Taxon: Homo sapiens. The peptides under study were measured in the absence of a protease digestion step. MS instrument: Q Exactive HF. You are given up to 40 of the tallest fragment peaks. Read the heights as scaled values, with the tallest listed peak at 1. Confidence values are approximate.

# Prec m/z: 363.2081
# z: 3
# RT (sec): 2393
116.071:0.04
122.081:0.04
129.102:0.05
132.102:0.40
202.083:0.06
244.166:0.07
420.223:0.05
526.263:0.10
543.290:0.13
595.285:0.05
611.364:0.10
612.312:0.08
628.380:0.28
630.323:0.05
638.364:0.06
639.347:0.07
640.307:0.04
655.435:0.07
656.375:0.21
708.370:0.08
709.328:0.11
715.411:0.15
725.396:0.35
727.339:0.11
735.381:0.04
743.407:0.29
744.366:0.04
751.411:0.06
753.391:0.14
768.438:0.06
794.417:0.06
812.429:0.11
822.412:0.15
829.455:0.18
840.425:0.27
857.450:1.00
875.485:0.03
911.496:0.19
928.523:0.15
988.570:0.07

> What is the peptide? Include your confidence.
1. KREELSNVL [0.99]

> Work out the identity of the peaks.
y1+ at 132.10, internal SN at 202.08, b7-H2O++ at 420.22, b4-NH3+ at 526.26, b4+ at 543.29, a5+ at 628.38, b5-H2O+ at 638.36, b5-NH3+ at 639.35, b5+ at 656.38, a6+ at 715.41, b6-H2O+ at 725.40, b6+ at 743.41, a7+ at 829.46, b7-NH3+ at 840.43, b7+ at 857.45

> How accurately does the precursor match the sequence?
-0.8 ppm, based on a calculated m/z of 363.2084.

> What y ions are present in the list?
y1.

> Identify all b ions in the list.
b4, b5, b6 and b7.

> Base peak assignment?
The identity of the m/z 857.450 peak is b7+: the first 7 residues (KREELSN), charge 1+.